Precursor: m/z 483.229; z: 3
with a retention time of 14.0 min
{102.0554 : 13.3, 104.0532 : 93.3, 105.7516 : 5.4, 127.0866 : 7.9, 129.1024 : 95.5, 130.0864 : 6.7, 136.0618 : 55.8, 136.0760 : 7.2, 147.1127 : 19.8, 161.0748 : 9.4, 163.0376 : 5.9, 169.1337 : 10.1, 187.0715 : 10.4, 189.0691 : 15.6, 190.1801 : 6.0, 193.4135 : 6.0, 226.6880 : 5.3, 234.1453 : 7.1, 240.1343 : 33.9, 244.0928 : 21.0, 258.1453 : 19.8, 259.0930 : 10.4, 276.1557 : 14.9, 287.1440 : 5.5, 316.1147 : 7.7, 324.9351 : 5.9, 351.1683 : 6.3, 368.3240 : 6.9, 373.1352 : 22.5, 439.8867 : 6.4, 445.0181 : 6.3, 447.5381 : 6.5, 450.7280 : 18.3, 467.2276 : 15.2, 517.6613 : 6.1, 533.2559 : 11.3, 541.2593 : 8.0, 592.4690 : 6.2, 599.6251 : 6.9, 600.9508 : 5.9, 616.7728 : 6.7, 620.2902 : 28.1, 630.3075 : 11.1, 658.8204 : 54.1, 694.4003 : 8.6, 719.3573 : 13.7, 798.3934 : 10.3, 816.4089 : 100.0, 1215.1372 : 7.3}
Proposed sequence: MGGEEKPVSAGEEK (confidence 0.99)
PTMs: none
Elemental formula: C59H98N16O24S
Bonds covered: 8 of 13
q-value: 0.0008
Stretches of unproven order: G3-K6, A10-E12
Matched peaks: imm E (102.0554) | imm M (104.0532) | y1-H2O (129.1024) | y1-NH3 (130.0864) | y1 (147.1127) | a2 (161.0748) | internal-GE (187.0715) | b2 (189.0691) | internal-GGE (244.0928) | y2-H2O (258.1453) | internal-EE (259.0930) | y2 (276.1557) | internal-GEE (316.1147) | internal-GGEE (373.1352) | y5 (533.2559) | internal-PVSAGE (541.2593) | y6 (620.2902) | y12 2+ (630.3075) | y13 2+ (658.8204) | y7 (719.3573) | y8-H2O (798.3934) | y8 (816.4089)

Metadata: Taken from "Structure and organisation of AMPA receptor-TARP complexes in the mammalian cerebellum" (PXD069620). Organism(s): Sus scrofa domesticus. Recorded for this sample: material: cerebellar synaptosome AMPA receptor complexes; treatment: GluA4 nanobody (Nb74) pull-down. For digestion, trypsin was used. Acquisition details: instrument Q Exactive Plus, fragmentation HCD.